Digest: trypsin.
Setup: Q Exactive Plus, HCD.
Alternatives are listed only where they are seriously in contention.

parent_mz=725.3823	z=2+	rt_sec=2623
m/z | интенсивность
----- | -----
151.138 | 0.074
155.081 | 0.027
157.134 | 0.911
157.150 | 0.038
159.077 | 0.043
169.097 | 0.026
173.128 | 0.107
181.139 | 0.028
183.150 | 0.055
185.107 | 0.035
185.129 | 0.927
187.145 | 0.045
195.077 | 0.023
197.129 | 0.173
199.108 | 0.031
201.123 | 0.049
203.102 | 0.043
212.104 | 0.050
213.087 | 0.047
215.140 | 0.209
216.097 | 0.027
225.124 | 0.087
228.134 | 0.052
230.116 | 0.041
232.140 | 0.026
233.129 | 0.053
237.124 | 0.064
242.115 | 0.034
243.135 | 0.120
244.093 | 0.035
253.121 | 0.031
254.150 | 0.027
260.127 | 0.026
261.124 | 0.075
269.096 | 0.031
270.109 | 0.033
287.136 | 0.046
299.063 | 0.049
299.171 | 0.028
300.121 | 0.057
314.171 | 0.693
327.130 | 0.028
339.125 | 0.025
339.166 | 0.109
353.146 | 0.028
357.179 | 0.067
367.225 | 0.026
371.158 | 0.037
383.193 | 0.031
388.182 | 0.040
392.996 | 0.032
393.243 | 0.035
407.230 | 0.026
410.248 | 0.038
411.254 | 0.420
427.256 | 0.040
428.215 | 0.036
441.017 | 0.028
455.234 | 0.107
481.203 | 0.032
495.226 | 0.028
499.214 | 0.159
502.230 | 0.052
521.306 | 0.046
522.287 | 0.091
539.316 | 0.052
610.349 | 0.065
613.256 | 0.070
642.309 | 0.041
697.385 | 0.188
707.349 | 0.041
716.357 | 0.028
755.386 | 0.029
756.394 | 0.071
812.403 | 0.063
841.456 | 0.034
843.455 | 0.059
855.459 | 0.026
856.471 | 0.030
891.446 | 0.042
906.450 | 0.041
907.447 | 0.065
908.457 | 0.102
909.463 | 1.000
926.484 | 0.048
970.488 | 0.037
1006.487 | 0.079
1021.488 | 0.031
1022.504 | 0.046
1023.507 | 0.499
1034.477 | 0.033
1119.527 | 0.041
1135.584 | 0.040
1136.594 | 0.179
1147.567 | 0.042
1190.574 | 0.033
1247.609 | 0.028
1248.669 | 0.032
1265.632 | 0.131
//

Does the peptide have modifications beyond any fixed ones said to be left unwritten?
The answer is yes: a SILAC label on K13.

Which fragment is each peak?
909.463 = y8 | 185.129 = b2 | 157.134 = a2 | 314.171 = b3 | 1023.507 = y9 | 411.254 = y3 | 215.140 = int IE-CO | 697.385 = y6 | 1136.594 = y10 | 499.214 = int PDSAQ | 1265.632 = y11 | 243.135 = int IE | 339.166 = int EIN-H2O | 455.234 = y8²⁺ | 522.287 = y4-NH3 | 225.124 = int IE-H2O | 1006.487 = y9-NH3 | 261.124 = int PY | 151.138 = y1 | 357.179 = int EIN | 610.349 = y5 | 812.403 = y7 | 300.121 = int PDS | 233.129 = int PY-CO | 539.316 = y4 | 228.134 = int IN | 212.104 = int NP | 213.087 = int PD | 521.306 = y4-H2O | 287.136 = int SAQ | 159.077 = int SA | 891.446 = y8-H2O | 1119.527 = b11-NH3 | 427.256 = b4 | 371.158 = int PDSA | 393.243 = y3-H2O | 1021.488 = b10-H2O | 327.130 = int NPD | 1247.609 = y11-H2O

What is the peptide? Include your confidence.
AIEINPDSAQPYK(+4)
Confidence in the match: confident
Also possible: none in contention